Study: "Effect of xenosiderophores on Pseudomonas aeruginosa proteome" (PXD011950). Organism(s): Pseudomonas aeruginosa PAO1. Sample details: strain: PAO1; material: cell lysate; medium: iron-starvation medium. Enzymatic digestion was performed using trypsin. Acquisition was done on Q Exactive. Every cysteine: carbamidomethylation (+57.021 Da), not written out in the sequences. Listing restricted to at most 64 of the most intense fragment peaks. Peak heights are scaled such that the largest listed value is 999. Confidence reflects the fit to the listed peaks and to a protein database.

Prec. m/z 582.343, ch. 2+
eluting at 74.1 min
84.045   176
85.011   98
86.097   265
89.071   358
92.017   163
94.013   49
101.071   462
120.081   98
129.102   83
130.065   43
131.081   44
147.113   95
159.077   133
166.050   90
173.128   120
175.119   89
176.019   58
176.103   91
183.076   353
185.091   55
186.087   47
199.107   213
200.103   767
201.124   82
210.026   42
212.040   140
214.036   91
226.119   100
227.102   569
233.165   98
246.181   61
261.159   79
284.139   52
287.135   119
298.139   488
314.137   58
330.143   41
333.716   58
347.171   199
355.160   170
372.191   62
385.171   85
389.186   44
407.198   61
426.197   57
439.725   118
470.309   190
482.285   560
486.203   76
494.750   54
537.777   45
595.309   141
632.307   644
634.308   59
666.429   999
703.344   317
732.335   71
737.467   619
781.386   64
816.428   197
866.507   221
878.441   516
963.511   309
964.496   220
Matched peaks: 175.119 [y1], 470.309 [y4], 666.429 [y6], 333.716 [y6++], 737.467 [y7], 866.507 [y8], 482.285 [y9++], 201.124 [b2], 595.309 [b6], 173.128 [a2], 298.139 [int(PEA)], 314.137 [int(SPE)], 385.171 [int(SPEA)], 84.045 [immonium E-H2O], 86.097 [immonium L/I]
Proposed peptides: {"ISPEAPVPVVR": 0.99}
Modified residues: none
Monoisotopic mass: 1162.6710 Da
Explained intensity: 34%
Bonds covered: 7 of 10
Protein: Bifunctional protein HldE (hldE, Q9HUG9)
Residues whose order the peaks leave open: I1-S2, P8-V10
Looks chimeric with: AQFLAPQEMK/2 at m/z 581.80, with 147.113 [y1], 200.103 [b2], 347.171 [b3], 407.198 [y3], 632.307 [y5], 703.344 [y6], 816.428 [y7]